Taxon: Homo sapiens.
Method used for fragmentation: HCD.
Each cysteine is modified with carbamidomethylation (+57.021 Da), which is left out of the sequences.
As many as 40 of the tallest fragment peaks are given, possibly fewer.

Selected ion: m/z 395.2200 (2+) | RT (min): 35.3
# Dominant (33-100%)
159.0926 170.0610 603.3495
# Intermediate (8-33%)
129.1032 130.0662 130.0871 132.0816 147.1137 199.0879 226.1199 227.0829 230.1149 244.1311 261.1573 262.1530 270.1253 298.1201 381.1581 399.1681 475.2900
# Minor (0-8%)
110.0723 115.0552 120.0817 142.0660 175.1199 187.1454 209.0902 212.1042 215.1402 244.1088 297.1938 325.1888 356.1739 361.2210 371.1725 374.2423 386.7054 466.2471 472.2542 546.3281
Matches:
  WGATLNK	99%
Mods: none | Monoisotopic mass: 788.4181 Da | Precursor error: +9.3 ppm | Share of listed intensity explained: 40% | Bonds covered: 6 of 6 | Protein: Serine-threonine kinase receptor-associated protein (STRAP, Q9Y3F4) | Residues: 63-69 | Residues the ladder does not order: none
Peaks accounted for: 147.1137: y(1) | 261.1573: y(2) | 374.2423: y(3) | 475.2900: y(4) | 546.3281: y(5) | 603.3495: y(6) | 244.1088: b(2) | 129.1032: y(1)-H2O | 130.0871: y(1)-NH3 | 244.1311: y(2)-NH3 | 386.7054: prec-NH3++ | 212.1042: internal GAT-H2O | 230.1149: internal GAT | 159.0926: imm(W)